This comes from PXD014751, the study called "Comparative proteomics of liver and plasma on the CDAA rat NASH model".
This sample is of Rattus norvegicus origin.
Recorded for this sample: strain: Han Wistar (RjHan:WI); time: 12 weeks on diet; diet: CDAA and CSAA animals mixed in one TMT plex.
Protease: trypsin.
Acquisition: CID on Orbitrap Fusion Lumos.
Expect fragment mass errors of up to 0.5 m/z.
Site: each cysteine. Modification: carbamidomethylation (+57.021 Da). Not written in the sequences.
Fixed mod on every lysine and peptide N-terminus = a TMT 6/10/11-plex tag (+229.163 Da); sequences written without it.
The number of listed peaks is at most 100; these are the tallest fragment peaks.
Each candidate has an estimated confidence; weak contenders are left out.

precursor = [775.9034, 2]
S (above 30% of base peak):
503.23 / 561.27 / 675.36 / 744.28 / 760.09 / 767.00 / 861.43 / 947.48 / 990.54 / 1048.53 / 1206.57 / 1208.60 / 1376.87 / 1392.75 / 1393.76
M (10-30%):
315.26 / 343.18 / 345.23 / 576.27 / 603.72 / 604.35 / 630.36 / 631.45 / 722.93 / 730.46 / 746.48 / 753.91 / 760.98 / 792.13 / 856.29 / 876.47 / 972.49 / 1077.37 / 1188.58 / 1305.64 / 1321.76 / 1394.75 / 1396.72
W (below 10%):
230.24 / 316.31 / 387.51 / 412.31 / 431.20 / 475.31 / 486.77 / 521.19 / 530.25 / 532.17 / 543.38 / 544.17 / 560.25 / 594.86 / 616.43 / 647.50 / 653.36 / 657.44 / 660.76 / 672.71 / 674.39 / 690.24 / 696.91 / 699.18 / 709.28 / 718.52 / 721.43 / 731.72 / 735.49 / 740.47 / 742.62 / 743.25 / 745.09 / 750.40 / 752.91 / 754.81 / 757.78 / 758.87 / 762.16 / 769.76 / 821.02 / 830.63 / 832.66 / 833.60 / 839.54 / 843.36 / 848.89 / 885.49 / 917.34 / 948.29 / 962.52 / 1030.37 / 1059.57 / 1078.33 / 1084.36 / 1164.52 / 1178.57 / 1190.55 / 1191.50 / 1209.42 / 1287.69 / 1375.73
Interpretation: LCTAVSESEVAR - very high, 99%
Molecular formula: C61[13C]4H112N17[15N]O23S
Intensity explained: 56%
Bonds covered: 8 of 11
Source protein: Mitochondrial-processing peptidase subunit beta (Pmpcb, Q03346)
Protein's organism: Rattus norvegicus
Precursor neutral mass: 1549.792 Da
Order not fixed by the main ion series: V5-S6, S8-E9, A11-R12
Fragment matches: {"a1": 315.26, "b1": 343.18, "y3": 345.23, "a2": 475.31, "b2": 503.23, "y5-H2O": 543.38, "y5": 561.27, "a3": 576.27, "b3": 604.35, "b4-H2O": 657.44, "b4": 675.36, "y6": 690.24, "a5": 746.48, "p-H2O 2+": 767.00, "b6-H2O": 843.36, "b6": 861.43, "y8": 876.47, "y9": 947.48, "y9 isotope": 948.29, "a7": 962.52, "b7-H2O": 972.49, "b7": 990.54, "y10": 1048.53, "b8-H2O": 1059.57, "a9": 1178.57, "b9-H2O": 1188.58, "y11-H2O": 1190.55, "b9": 1206.57, "y11": 1208.60, "y11 isotope": 1209.42, "b10-H2O": 1287.69, "b10": 1305.64}